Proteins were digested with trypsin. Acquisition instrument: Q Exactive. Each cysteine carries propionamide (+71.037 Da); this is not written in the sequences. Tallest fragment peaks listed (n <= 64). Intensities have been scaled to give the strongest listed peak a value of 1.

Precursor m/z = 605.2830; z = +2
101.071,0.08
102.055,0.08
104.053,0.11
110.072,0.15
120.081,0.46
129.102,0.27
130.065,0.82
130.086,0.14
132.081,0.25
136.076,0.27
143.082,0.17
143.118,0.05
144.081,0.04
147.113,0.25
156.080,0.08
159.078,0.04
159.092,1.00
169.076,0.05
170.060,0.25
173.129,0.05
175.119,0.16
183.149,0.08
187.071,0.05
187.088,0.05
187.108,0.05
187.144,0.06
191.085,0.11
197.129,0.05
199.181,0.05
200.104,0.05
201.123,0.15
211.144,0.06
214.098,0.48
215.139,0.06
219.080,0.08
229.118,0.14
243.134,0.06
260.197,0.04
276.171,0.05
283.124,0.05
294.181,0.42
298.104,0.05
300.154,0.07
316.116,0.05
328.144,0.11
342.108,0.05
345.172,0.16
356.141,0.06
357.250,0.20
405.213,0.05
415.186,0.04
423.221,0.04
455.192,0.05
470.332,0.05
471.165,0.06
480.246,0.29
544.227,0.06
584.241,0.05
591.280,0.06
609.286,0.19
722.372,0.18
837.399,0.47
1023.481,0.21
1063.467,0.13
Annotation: 147.11: y1 | 294.18: y2 | 423.22: y3 | 480.25: y4 | 609.29: y5 | 722.37: y6 | 837.40: y7 | 1023.48: y8 | 129.10: y1-H2O | 130.09: y1-NH3 | 276.17: y2-H2O | 405.21: y3-H2O | 591.28: y5-H2O | 345.17: a2 | 159.08: internal EG-CO | 187.07: internal EG | 201.12: internal DL-CO | 215.14: internal LE-CO | 229.12: internal DL | 243.13: internal LE | 298.10: internal EGE-H2O | 300.15: internal LEG | 316.12: internal EGE | 415.19: internal DLEG | 102.06: imm(E) | 120.08: imm(F) | 159.09: imm(W)
Peptide: WWDLEGEFK - 99%
PTMs: none
Calculated monoisotopic mass: 1208.5502 Da
Share of listed intensity explained: 53%
Bonds covered: 8 of 8
Observed mass: 1208.551 Da